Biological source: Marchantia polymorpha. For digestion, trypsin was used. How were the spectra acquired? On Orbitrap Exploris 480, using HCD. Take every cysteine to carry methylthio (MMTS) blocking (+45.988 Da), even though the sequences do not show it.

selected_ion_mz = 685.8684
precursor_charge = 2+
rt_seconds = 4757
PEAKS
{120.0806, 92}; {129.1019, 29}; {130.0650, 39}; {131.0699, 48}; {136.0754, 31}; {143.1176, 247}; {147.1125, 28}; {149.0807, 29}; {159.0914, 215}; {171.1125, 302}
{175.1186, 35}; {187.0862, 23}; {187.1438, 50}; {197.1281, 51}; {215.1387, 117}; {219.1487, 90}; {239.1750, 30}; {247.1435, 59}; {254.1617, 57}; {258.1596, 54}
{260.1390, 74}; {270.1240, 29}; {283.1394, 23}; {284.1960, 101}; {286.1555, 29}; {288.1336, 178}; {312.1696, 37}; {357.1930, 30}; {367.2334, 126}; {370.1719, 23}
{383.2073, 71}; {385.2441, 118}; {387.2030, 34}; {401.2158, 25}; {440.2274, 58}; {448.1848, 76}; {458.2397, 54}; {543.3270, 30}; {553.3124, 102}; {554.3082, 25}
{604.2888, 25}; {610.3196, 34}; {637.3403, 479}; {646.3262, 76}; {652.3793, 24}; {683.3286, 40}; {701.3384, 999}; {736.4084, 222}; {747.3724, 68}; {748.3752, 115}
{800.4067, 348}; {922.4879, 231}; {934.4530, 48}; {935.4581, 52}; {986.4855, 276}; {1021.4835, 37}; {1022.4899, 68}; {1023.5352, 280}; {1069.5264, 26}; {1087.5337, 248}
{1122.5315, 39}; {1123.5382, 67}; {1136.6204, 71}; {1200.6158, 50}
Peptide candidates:
  AVITWVPRPGQM[+15.9949] (65%)
  AVITWVPRP[+15.9949]GQM (25%)
Localization is not certain.
Fragment annotation (first sequence):
143.1176 → a2
159.0914 → imm(W)
171.1125 → b2
187.1438 → int(IT-CO)
197.1281 → int(VP)
215.1387 → int(IT)
254.1617 → int(PR)
258.1596 → int(WV-CO)
260.1390 → int(TW-CO)
270.1240 → int(TW-H2O)
283.1394 → int(PGQ)
284.1960 → b3
286.1555 → int(WV)
288.1336 → int(TW)
367.2334 → b4-H2O
383.2073 → int(WVP)
385.2441 → b4
387.2030 → int(TWV)
401.2158 → int(ITW)
448.1848 → y4
553.3124 → b5-H2O
604.2888 → y5
637.3403 → y6-CH4SO
652.3793 → b6-H2O
701.3384 → y6
736.4084 → y7-CH4SO
800.4067 → y7
922.4879 → y8-CH4SO
986.4855 → y8
1023.5352 → y9-CH4SO
1069.5264 → y9-H2O
1087.5337 → y9
1136.6204 → y10-CH4SO
1200.6158 → y10